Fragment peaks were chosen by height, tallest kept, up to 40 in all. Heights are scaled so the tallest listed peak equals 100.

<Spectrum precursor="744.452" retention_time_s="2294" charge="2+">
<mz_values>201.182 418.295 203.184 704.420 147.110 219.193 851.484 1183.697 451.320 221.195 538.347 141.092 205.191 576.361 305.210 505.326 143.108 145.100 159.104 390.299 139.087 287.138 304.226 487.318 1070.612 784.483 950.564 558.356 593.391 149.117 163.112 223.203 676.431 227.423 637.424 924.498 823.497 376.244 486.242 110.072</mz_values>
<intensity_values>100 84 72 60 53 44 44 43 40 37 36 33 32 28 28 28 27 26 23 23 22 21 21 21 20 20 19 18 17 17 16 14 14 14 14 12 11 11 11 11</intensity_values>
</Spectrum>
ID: [+304.2054]-LSAQFVSK[+304.2054] 0.99
Elemental formula: C54[13C]14H114N16[15N]2O18; Calculated mass: 1486.8969 Da; Cleavages seen: 7 of 7; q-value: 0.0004
Assignments:
| m/z | ion |
|---|---|
| 451.320 | y1 |
| 538.347 | y2 |
| 784.483 | y4 |
| 1070.612 | y7 |
| 418.295 | b1 |
| 505.326 | b2 |
| 576.361 | b3 |
| 704.420 | b4 |
| 851.484 | b5 |
| 950.564 | b6 |
| 487.318 | b2-H2O |
| 558.356 | b3-H2O |
| 390.299 | a1 |
| 676.431 | a4 |
| 823.497 | a5 |
| 305.210 | tag ion |

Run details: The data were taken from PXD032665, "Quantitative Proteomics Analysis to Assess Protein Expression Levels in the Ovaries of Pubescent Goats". The sample under study is from Capra hircus. Recorded for this sample: strain: Anhui white goat; material: ovary; itraq mix: prepubertal and pubertal ovaries. Proteolysis: trypsin. For these measurements the instrument was Q Exactive HF.